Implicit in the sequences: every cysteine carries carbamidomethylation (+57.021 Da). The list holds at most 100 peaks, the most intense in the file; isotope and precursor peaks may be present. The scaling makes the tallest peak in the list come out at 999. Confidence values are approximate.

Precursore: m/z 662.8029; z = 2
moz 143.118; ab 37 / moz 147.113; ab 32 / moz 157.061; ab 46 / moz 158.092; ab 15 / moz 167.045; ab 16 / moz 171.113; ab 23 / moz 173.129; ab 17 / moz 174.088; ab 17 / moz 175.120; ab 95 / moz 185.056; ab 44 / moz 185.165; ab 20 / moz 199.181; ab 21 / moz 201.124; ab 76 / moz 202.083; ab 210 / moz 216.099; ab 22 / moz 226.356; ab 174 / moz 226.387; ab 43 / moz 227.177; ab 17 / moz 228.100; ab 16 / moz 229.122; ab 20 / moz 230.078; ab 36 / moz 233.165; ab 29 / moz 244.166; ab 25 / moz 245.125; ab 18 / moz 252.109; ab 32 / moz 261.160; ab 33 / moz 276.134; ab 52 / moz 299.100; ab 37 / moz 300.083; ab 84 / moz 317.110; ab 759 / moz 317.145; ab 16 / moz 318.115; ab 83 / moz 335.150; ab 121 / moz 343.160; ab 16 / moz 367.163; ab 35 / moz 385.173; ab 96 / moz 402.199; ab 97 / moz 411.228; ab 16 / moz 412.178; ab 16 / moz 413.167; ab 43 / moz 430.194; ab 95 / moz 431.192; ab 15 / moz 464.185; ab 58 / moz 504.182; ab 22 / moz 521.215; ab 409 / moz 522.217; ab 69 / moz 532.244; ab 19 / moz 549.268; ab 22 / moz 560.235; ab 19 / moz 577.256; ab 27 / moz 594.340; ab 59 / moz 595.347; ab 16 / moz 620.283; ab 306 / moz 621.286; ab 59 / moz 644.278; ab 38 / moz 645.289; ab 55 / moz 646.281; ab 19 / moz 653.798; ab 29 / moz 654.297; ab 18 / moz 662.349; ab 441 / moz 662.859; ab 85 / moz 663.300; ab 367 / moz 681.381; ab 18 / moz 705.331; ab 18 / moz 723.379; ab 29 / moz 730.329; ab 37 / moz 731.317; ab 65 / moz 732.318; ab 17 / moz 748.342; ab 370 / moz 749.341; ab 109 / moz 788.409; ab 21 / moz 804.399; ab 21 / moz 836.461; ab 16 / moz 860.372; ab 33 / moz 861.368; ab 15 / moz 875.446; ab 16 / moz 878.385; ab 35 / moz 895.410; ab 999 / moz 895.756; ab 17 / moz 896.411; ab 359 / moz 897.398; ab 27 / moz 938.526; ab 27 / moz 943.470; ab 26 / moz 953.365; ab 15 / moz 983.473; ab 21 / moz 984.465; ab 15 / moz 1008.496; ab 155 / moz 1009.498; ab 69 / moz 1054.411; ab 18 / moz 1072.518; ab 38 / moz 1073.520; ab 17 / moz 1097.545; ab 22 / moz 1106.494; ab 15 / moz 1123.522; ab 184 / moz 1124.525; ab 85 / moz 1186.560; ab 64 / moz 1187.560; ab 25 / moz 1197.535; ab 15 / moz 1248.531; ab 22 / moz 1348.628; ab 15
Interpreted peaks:
175.120	y(1)
335.150	y(2)
521.215	y(4)
620.283	y(5)
748.342	y(6)
895.410	y(7)
1008.496	y(8)
1123.522	y(9)
202.083	b(2)
317.110	b(3)
430.194	b(4)
158.092	y(1)-NH3
730.329	y(6)-H2O
731.317	y(6)-NH3
878.385	y(7)-NH3
1106.494	y(9)-NH3
185.056	b(2)-NH3
299.100	b(3)-H2O
300.083	b(3)-NH3
413.167	b(4)-NH3
560.235	b(5)-NH3
174.088	a(2)
402.199	a(4)
653.798	p-H2O++
230.078	int. ND
233.165	int. IF-CO
261.160	int. IF
276.134	int. FQ
343.160	int. NDI
318.115	b(3) isotope
522.217	y(4) isotope
621.286	y(5) isotope
654.297	p-H2O++ isotope
732.318	y(6)-NH3 isotope
749.341	y(6) isotope
896.411	y(7) isotope
1009.498	y(8) isotope
1124.525	y(9) isotope
Assignment: SNDIFQVGECR (confidence 99%)
Calculated mass: 1323.5877 Da | Mass error: +2.6 ppm | Explained intensity: 67% | Bond coverage: 8 of 10 | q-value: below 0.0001 | Protein: Serine/threonine-protein kinase MRCK gamma (CDC42BPG, Q6DT37) | Protein positions: 1121-1131 | Neutral mass: 1323.591 Da | Order taken from the database: S1-N2, G8-E9

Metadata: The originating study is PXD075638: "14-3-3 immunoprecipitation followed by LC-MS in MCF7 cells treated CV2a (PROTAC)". Species sampled: Homo sapiens. Pan-14-3-3 antibody immunoprecipitation from 1 mg lysate on protein A/G magnetic beads, on-bead trypsin digestion, C18 desalting; nanoLC C18 50 cm, 68 min gradient, Orbitrap Exploris 480, DDA HCD positive mode. Experimental condition: strain: MCF7; material: cells; extract: pan-14-3-3 immunoprecipitation. Digest: trypsin. Instrument and fragmentation method: Orbitrap Exploris 480, HCD.